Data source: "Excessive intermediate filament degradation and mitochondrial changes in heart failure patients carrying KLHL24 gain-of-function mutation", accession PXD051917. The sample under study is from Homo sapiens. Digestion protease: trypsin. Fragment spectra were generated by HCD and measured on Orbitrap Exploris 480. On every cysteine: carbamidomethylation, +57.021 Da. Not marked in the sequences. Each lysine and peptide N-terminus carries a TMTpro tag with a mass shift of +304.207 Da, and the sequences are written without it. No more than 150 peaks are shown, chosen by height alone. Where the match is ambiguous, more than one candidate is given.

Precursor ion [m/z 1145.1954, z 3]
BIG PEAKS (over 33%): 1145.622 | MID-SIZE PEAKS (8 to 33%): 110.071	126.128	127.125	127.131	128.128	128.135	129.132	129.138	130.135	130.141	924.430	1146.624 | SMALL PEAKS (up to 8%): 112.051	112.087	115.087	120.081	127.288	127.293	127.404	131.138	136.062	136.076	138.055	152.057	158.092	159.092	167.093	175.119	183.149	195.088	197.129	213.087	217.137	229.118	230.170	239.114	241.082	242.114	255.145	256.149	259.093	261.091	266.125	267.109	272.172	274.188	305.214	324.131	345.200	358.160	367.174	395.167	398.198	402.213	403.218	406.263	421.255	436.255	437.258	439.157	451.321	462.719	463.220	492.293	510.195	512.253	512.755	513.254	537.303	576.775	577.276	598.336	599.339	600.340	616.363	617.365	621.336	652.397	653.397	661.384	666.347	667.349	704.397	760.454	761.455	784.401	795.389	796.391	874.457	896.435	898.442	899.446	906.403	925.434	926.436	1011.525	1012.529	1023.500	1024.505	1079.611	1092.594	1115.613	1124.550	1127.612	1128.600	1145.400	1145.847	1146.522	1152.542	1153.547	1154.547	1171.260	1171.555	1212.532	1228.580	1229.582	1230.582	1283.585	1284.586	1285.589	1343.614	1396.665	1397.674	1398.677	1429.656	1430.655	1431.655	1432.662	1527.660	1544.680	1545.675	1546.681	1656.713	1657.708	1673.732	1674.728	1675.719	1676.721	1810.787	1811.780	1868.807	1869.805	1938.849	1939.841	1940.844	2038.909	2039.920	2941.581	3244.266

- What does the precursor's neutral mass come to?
  With 1.00728 as the proton mass, (m/z − 1.00728) × 3 = 3432.564 Da.

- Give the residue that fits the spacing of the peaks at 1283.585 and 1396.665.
  The separation is 113.080, consistent with leucine or isoleucine (L/I) at residue mass 113.084.

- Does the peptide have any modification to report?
  Modifications to report: none.

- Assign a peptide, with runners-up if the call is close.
  MTEEEVEMLVAGHEDSNGCINYEAFVR (prob. 0.99)

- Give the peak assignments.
  y1+: 175.119
y2+: 274.188
y3+: 421.255
y4+: 492.293
y5+: 621.336
y6+: 784.401
y7+: 898.442
y8+: 1011.525
y9+: 1171.555
y10+: 1228.580
y12+: 1429.656
y13+: 1544.680
y14+: 1673.732
y15+: 1810.787
y17+: 1938.849
b1+: 436.255
b2+: 537.303
b3+: 666.347
b4+: 795.389
b5+: 924.430
b6+: 1023.500
b7+: 1152.542
b8+: 1283.585
b9+: 1396.665
y1-NH3+: 158.092
y13-NH3+: 1527.660
a5+: 896.435
a7+: 1124.550
internal-GH-CO: 167.093
internal-GH: 195.088
internal-EV: 229.118
internal-HE-CO: 239.114
internal-EE-H2O: 241.082
internal-EE: 259.093
internal-EM: 261.091
internal-AGH: 266.125
internal-HE: 267.109
internal-GHE: 324.131
internal-EEV: 358.160
internal-AGHE: 395.167
internal-GHED: 439.157
imm H: 110.071
imm R-NH3: 112.087
imm F: 120.081
imm Y: 136.076
whole tag: 305.214
reporter: 126.128
reporter: 127.125
reporter: 127.131
reporter: 128.128
reporter: 128.135
reporter: 129.132
reporter: 129.138
reporter: 130.135
reporter: 130.141
reporter: 131.138
b1+ iso1: 437.258
b3+ iso1: 667.349
b4+ iso1: 796.391
y7+ iso1: 899.446
b5+ iso1: 925.434
b5+ iso2: 926.436
y8+ iso1: 1012.529
b6+ iso1: 1024.505
b7+ iso1: 1153.547
b7+ iso2: 1154.547
y10+ iso1: 1229.582
y10+ iso2: 1230.582
b8+ iso1: 1284.586
b8+ iso2: 1285.589
b9+ iso1: 1397.674
b9+ iso2: 1398.677
y13+ iso1: 1545.675
y13+ iso2: 1546.681
y14+ iso1: 1674.728
y14+ iso2: 1675.719
y14+ iso3: 1676.721
y15+ iso1: 1811.780

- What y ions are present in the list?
  y1, y2, y3, y4, y5, y6, y7, y8, y9, y10, y12, y13, y14, y15 and y17.

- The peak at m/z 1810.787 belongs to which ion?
  m/z 1810.787 corresponds to y15+, i.e. the last 15 residues (HEDSNGCINYEAFVR), charge 1+.